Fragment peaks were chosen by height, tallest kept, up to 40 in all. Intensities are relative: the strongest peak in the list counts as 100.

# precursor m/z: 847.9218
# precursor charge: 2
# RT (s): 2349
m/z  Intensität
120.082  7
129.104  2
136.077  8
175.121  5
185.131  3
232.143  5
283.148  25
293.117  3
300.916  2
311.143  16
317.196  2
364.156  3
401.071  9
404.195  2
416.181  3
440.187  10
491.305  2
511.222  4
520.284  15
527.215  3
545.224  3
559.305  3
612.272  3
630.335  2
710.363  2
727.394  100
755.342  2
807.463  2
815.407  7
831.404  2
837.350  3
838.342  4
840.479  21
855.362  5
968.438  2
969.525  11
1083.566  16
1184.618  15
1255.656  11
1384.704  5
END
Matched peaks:
120.082	Imm-F
136.077	Imm-Y
175.121	y1
283.148	a2
293.117	int. YE
311.143	b2
317.196	y3
364.156	int. YEA
416.181	int. EATN
440.187	b3
511.222	b4
559.305	y5
612.272	b5
630.335	y6
710.363	y7-NH3
727.394	y7
837.350	b7-H2O
838.342	b7-NH3
840.479	y8
855.362	b7
969.525	y9
1083.566	y10
1184.618	y11
1255.656	y12
1384.704	y13
Sequence: FYEATNEIPANQAAR
Confidence: near certain, 99%
PTMs: none | Monoisotopic mass: 1693.8060 Da | Mass error: +13.6 ppm | Share of listed intensity explained: 82% | Cleavages seen: 11 of 14 | Organism: Carnobacterium maltaromaticum | Order taken from the database: F1-Y2, N11-Q12

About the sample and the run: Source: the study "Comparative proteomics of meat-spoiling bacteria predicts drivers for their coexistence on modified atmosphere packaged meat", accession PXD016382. Recorded for this sample: material: bacterial cells; medium: meat simulation medium; time: exponential growth phase. For digestion, trypsin was used. The peptide ions were fragmented by HCD; the mass spectrometer was Q Exactive HF-X.